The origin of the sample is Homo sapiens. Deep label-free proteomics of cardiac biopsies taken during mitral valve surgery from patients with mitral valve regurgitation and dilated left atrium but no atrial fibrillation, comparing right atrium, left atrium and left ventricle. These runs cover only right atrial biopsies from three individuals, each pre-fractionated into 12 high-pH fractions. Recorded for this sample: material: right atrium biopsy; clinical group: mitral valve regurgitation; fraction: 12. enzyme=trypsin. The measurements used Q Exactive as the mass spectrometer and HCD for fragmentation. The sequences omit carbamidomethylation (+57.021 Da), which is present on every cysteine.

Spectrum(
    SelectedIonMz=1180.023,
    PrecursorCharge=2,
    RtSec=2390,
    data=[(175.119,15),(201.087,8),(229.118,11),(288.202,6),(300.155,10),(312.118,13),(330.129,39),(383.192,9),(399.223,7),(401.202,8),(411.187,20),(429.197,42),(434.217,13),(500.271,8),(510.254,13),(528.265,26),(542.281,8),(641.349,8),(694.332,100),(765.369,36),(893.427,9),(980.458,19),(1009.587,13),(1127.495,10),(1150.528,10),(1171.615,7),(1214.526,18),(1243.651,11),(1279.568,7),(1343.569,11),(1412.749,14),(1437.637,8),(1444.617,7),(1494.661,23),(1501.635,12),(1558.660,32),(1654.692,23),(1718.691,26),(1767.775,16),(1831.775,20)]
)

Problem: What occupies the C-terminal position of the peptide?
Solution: Residue: arginine (R).

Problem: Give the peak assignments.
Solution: 175.119 is y1; 434.217 is y3; 694.332 is y5; 765.369 is y6; 893.427 is y7; 980.458 is y8; 1127.495 is y9; 1214.526 is y10; 1343.569 is y11; 1444.617 is y12; 1501.635 is y13; 1558.660 is y14; 1718.691 is y15; 1831.775 is y16; 201.087 is b2; 330.129 is b3; 429.197 is b4; 528.265 is b5; 641.349 is b6; 1150.528 is y10-CH4SO; 1279.568 is y11-CH4SO; 1437.637 is y13-CH4SO; 1494.661 is y14-CH4SO; 1654.692 is y15-CH4SO; 1767.775 is y16-CH4SO; 312.118 is b3-H2O; 411.187 is b4-H2O; 510.254 is b5-H2O; 401.202 is a4; 500.271 is a5; 229.118 is internal EV; 300.155 is internal AEV; 399.223 is internal AEVV

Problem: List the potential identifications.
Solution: EAEVVLCGGTESM[+15.9949]SQAPYCVR
Confidence: 0.99

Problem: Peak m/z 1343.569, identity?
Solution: That's y11 at m/z 1343.569, in other words the last 11 residues (ESMSQAPYCVR), charge 1+.